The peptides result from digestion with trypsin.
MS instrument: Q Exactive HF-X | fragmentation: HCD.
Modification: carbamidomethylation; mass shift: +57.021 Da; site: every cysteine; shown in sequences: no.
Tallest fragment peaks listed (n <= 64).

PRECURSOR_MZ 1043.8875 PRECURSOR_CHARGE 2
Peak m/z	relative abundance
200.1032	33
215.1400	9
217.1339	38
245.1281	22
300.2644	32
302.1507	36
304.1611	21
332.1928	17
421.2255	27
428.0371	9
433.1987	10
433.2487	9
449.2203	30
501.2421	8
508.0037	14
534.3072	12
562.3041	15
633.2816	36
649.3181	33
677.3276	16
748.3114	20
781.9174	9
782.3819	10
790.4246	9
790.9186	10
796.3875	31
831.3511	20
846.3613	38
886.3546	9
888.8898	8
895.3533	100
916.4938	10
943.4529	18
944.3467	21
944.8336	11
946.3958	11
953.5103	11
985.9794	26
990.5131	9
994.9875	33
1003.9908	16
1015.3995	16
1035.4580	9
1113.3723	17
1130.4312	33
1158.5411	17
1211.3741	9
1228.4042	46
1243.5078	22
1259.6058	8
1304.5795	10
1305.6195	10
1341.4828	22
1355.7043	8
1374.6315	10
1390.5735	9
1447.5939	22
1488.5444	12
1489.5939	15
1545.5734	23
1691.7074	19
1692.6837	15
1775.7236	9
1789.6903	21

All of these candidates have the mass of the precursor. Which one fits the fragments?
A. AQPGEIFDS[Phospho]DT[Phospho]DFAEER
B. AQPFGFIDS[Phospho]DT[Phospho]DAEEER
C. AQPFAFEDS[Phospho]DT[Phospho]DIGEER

AQPFGFIDS[Phospho]DT[Phospho]DAEEER, option B. b and y ions matched to peaks: 4 for A, 8 for B and 4 for C.

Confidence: very strong
Ions assigned: y15-H3PO4++ 895.35, y10-H3PO4 1228.40, internal PFG 302.15, y5 633.28, b2 200.10, internal PFGF 449.22, y13-H3PO4 1545.57, y11-H3PO4 1341.48, y15++ 944.35, y2 304.16, y15-H3PO4 1789.69, y6 748.31, y7-H3PO4 831.35, y9-H3PO4 1113.37, internal PFGFID 677.33, internal PFGFI 562.30, y12-H3PO4 1488.54, y3 433.20, y9 1211.37, b5 501.24